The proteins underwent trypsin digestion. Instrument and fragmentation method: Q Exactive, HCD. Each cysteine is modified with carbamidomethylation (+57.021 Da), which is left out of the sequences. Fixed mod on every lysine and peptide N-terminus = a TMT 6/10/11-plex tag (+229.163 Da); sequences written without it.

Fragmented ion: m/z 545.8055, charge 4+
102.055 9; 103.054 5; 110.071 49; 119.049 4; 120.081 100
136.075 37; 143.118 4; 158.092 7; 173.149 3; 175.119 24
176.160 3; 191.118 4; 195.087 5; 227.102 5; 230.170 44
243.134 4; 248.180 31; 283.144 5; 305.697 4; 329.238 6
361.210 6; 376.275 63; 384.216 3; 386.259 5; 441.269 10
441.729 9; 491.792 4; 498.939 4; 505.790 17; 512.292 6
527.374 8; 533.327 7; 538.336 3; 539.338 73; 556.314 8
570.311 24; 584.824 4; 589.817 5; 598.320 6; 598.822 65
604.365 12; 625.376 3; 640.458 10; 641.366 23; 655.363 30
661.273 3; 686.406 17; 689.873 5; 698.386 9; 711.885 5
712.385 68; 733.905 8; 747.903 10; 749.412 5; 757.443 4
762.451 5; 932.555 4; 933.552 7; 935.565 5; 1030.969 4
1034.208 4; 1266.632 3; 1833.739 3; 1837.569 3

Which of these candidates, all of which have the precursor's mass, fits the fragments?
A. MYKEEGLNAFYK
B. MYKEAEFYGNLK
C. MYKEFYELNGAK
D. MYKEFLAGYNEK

Select A (MYKEEGLNAFYK). b and y ions with a match: 12 for A, 4 for B, 5 for C and 5 for D.

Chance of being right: 99%
Ion assignments:
102.055,imm. E
120.081,imm. F
136.075,imm. Y
230.170,tag ion
361.210,b(1)
376.275,y(1)
441.269,b(3)²⁺
505.790,b(4)²⁺
539.338,y(2)
570.311,b(5)²⁺
589.817,b(6)-H2O²⁺
598.822,b(6)²⁺
655.363,b(7)²⁺
686.406,y(3)
712.385,b(8)²⁺
747.903,b(9)²⁺
757.443,y(4)